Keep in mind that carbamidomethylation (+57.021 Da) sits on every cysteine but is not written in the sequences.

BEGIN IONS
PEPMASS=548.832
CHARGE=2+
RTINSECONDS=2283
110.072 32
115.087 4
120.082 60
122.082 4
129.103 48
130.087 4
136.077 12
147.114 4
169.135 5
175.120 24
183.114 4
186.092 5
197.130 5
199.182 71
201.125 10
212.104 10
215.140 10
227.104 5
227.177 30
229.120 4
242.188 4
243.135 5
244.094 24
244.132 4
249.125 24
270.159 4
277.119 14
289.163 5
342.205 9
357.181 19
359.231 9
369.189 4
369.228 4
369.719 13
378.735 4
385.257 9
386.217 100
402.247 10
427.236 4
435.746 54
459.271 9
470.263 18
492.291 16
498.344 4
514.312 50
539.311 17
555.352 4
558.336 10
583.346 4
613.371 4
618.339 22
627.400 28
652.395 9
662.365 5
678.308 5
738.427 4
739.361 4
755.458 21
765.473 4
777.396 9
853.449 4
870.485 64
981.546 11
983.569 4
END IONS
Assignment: LIDQLKPGGR, very strong
Modifications: none
Calculated mass: 1095.6400 Da
Backbone bonds with an ion: 8 of 9
Source protein: Protein-L-isoaspartate(D-aspartate) O-methyltransferase (PCMT1, P22061)
Precursor neutral mass: 1095.649 Da
Stretches of unproven order: none
Fragment ions:
y1 175.120
y3 289.163
y4 386.217
y5 514.312
y6 627.400
y7 755.458
y8 870.485
y8^2 435.746
y9 983.569
y9^2 492.291
b2 227.177
b3 342.205
b4 470.263
b5 583.346
y4-17 369.189
y7-17 738.427
y7-17^2 369.719
y8-17^2 427.236
a2 199.182
a5 555.352
internal-ID-28 201.125
internal-PGG 212.104
internal-ID 229.120
internal-LK 242.188
internal-DQ 244.094
internal-IDQ 357.181

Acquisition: The sample derives from Homo sapiens. Note that fragmentation was by HCD.